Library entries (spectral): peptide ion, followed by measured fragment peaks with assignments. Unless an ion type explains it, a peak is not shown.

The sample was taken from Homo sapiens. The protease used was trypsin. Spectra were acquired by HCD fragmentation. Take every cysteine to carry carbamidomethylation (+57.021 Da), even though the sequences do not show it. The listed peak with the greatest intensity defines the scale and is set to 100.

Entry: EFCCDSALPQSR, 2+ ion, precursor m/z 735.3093
120.081	14	immonium F
133.043	34	immonium C(cam)
175.119	15	y1
226.118	4	int(PQ)
249.123	16	a2
259.108	6	b2-H2O
262.151	6	y2
321.067	5	int(CC)
419.137	20	b3-H2O
436.095	10	int(CCD)
470.236	9	y4-NH3
487.262	100	y4
600.347	19	y5
671.384	15	y6
758.415	20	y7
873.442	24	y8
1033.474	25	y9
1193.504	9	y10
Posterior probability: 0.99

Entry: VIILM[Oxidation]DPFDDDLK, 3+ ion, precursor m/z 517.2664
120.081	100	immonium F
129.102	38	y1-H2O
130.086	16	y1-NH3
147.113	57	y1
185.165	92	a2
199.181	32	int(II-CO)
213.160	75	b2
227.175	14	int(II)
231.062	12	int(DD)
260.197	78	y2
263.069	17	int(M[Oxidation]D)
326.244	36	b3
346.088	32	int(DDD)
376.153	40	int(LM[Oxidation]D)
439.329	16	b4
475.184	11	int(DPFD)
489.238	10	int(ILM[Oxidation]D)
490.247	15	y4
590.208	32	int(PFDDD)
605.279	72	y5
752.348	29	y6
849.396	79	y7
964.420	37	y8
Posterior probability: 0.99